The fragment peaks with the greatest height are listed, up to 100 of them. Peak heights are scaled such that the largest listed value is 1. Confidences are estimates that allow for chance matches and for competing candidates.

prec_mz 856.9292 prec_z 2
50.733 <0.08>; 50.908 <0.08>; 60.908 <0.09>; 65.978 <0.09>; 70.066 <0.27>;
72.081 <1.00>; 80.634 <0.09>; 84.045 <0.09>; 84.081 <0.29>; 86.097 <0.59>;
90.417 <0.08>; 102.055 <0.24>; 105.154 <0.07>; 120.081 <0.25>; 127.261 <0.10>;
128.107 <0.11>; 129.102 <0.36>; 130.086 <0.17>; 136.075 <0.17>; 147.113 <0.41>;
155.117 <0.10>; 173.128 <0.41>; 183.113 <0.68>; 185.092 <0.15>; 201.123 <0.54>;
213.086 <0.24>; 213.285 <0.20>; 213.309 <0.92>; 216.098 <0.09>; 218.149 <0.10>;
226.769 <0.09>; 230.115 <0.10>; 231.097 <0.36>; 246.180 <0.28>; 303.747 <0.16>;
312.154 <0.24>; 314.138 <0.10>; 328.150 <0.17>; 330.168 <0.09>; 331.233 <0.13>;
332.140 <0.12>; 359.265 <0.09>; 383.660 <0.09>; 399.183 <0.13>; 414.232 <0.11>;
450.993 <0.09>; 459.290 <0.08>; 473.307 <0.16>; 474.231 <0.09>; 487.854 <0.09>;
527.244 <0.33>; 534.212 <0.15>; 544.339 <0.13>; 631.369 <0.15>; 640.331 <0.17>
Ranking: {"VTETSDFGQGFANIVK": "90%"}
Modified residues: none; Mass error: +1.2 ppm; Cleavages seen: 7 of 15; Neutral mass: 1711.844 Da
Annotation: imm(V) (72.08); imm(E-H2O) (84.05); imm(K-NH3) (84.08); imm(L/I) (86.10); imm(E) (102.06); imm(F) (120.08); y1-H2O (129.10); y1-NH3 (130.09); y1 (147.11); a2 (173.13); b2-H2O (183.11); b2 (201.12); int. TE-H2O (213.09); int. TE (231.10); y2 (246.18); b3-H2O (312.15); b3 (330.17); y3 (359.27); y4 (473.31); y5 (544.34)

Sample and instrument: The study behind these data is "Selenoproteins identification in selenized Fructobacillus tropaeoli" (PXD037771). The origin of the sample is Fructobacillus tropaeoli. Conditions of this sample: strain: CRL 2034; material: cell-free extract; medium: MRSf; time: 24 h growth; extract: size-exclusion chromatography selenium peak fraction, trypsin digest. Proteolysis: trypsin. Instrument used: Q Exactive HF. Fragmentation used: HCD.